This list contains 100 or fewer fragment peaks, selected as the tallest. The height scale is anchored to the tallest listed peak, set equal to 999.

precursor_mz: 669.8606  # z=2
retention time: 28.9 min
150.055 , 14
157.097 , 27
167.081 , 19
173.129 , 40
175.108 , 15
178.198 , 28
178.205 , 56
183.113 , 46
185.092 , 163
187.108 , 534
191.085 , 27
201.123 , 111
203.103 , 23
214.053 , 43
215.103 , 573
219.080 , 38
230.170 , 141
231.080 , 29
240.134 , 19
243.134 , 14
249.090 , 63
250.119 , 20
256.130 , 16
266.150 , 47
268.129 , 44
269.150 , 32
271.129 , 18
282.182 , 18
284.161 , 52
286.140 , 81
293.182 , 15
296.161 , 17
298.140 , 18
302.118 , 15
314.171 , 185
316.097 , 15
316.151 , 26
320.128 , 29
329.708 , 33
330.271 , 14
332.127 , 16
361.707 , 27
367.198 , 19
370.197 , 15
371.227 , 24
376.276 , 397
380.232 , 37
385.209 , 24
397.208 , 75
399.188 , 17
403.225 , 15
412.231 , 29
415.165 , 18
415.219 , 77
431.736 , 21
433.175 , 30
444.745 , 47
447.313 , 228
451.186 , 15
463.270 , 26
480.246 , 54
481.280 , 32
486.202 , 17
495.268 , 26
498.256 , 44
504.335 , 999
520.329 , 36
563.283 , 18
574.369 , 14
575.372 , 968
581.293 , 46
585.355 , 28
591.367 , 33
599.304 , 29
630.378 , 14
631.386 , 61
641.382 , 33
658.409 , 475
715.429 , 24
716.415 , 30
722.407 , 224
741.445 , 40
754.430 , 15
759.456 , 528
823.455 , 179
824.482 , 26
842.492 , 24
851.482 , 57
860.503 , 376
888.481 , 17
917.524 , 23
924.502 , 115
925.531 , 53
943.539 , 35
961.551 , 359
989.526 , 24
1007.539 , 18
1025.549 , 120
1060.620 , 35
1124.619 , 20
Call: DVVTTTM[Oxidation]AGAK[TMT6plex] - 99%
Modified residues: oxidation on M7 and a TMT 6/10/11-plex tag on K11
Calculated mass: 1337.7064 Da
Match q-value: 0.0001
Organism: Mus musculus
Fragment ions:
y3: 504.335
y4: 575.372
b2: 215.103
a2: 187.108
y6-CH4SO: 759.456
y5-CH4SO: 658.409
y1: 376.276
y7-CH4SO: 860.503
y8-CH4SO: 961.551
y2: 447.313
y5: 722.407
b3: 314.171
y6: 823.455
TT-H2O internal: 185.092
cleaved tag: 230.170
y8: 1025.549
y7: 924.502
VT internal: 201.123
b4: 415.219
b4-H2O: 397.208
TM[Oxidation] internal: 249.090
VT-H2O internal: 183.113
b5-H2O: 498.256
VT-CO internal: 173.129
M[Oxidation]A internal: 219.080
y6-CH4SO²⁺: 380.232
y9-CH4SO: 1060.620
y5-CH4SO²⁺: 329.708
y6²⁺: 412.231
TM[Oxidation]A internal: 320.128
TM[Oxidation]-H2O internal: 231.080
b6-H2O: 599.304
y5²⁺: 361.707
M[Oxidation]A-CO internal: 191.085
TT internal: 203.103
y9: 1124.619
y8-H2O: 1007.539
b3-H2O: 296.161
TM[Oxidation]A-H2O internal: 302.118
TTTM[Oxidation] internal: 451.186
TT-CO internal: 175.108
y6-H2O²⁺: 403.225

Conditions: Organism of origin: Mus musculus. Sample conditions: run type: fraction series; material: liver; genotype: Hlcs floxed; time: 24 h fasted; tmt mix: eGFP-injected control and iCre-injected Hlcs liver knockout; fraction: 7. Protease for the digest: trypsin. The instrument was Orbitrap Fusion Lumos, and the fragmentation method was HCD.